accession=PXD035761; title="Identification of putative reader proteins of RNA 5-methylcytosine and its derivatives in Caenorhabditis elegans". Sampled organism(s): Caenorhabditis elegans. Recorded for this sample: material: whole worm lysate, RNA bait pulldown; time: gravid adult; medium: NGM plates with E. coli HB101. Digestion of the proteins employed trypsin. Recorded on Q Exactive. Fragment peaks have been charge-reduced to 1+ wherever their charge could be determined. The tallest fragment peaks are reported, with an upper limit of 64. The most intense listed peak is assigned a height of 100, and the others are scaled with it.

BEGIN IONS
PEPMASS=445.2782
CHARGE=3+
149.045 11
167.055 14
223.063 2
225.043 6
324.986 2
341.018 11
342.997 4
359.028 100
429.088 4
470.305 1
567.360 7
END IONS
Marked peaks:
| m/z | ion |
|---|---|
| 470.305 | y4 |
| 567.360 | y5 |
Top hit: ELKPTVVPVVPR
Certainty: 60%
Next best: nothing close
Measured neutral mass: 1332.813 Da